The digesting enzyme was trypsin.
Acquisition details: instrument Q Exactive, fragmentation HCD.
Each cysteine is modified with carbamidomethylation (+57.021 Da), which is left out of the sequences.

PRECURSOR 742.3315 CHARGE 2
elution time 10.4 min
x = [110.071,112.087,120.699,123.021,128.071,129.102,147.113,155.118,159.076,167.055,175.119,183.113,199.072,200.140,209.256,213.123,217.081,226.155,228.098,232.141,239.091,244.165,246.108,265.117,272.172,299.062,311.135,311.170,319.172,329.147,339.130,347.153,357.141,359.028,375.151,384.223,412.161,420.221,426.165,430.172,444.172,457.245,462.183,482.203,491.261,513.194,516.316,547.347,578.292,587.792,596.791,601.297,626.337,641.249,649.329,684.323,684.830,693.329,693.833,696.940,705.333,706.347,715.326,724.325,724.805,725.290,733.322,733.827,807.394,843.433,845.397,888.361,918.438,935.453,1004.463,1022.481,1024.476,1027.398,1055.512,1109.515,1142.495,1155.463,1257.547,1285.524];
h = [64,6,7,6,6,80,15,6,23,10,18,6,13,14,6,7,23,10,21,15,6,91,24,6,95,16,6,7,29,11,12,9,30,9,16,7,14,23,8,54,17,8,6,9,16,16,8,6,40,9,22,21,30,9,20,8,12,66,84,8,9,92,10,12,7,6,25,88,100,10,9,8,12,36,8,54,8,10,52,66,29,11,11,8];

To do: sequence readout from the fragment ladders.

The neutral mass of the precursor (m/z 742.3315, 2+) is 1482.648 Da.

y series, C-terminal end first, starting from the mass of water plus a proton (19.018):
y1 175.119: +156.101 = R
y2 232.141: +57.022 = G
y3 319.172: +87.031 = S
y4 420.221: +101.049 = T
y5 491.261: +71.040 = A
y6 578.292: +87.031 = S
y7 649.329: +71.037 = A
y8 706.347: +57.018 = G
y9 807.394: +101.047 = T
y10 935.453: +128.059 = Q
y11 1022.481: +87.028 = S
y12 1109.515: +87.034 = S
Delta mass, final y ion to intact peptide (MH+): 374.14 = a gap, left open

Reading from the N-terminal end, the b series starts at a proton (1.007):
b2 159.076: +158.069 = a gap that may be A + S, or G + T (this step gives no order)
b3 246.108: +87.032 = S
b4 375.151: +129.043 = E
b5 462.183: +87.032 = S

What the steps support is [158.069]SESSQTGASATSGR; they leave the rest open.

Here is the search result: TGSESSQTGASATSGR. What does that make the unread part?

158.069 = TG (calculated 158.069)
Its calculated mass is 1482.655 Da, and the precursor gives 1482.648.

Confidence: 99%
Fragment assignments: imm R-NH3 = 112.087, b2 = 159.076, y1 = 175.119, SE-H2O internal = 199.072, SE internal = 217.081, b3-H2O = 228.098, y2 = 232.141, b3 = 246.108, y3 = 319.172, a4 = 347.153, b4-H2O = 357.141, b4 = 375.151, y4 = 420.221, b5-H2O = 444.172, b5 = 462.183, y5 = 491.261, y6 = 578.292, y7 = 649.329, y8 = 706.347, precursor-H2O(2+) = 733.322, precursor-NH3(2+) = 733.827, y9 = 807.394, b10-H2O = 888.361, y10 = 935.453, y11 = 1022.481, y12 = 1109.515
Likely co-fragmented peptide: EYHPDKNPNAGDK, charge 2, m/z 742.84; its peaks: y1 = 147.113, b3 = 430.172, y6 = 601.297, y8 = 843.433, y10 = 1055.512